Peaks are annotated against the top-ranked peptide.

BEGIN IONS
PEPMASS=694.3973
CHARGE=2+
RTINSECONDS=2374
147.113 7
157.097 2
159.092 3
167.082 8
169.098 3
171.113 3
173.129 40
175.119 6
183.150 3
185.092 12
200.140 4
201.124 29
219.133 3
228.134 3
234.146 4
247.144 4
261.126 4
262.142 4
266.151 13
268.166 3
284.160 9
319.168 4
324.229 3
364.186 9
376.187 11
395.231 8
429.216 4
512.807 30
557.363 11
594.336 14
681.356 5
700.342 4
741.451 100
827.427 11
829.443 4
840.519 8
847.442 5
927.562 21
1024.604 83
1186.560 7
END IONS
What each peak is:
y1 +K: 147.113
y2 +S: 234.146
y5 +PLL: 557.363
y7 +PS: 741.451
y8 +V: 840.519
y9 +S: 927.562
y10 +P: 1024.604
y10²⁺: 512.807
y11²⁺ +Y: 594.336
b2 +SL: 201.124
b3 +Y: 364.186
a2: 173.129
int. PS-CO: 157.097
int. PS-H2O: 167.082
int. PS: 185.092
int. YP: 261.126
int. PSV-H2O: 266.151
int. PSV: 284.160
int. PLL: 324.229
int. PSPL: 395.231
Candidate peptides:
1. SLYPSVPSPLLSK (secure, 99%)
Mods: none
Mass error: +3.0 ppm
Bond coverage: 8 of 12
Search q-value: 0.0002

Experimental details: Organism: Arabidopsis thaliana. Proteolysis: trypsin.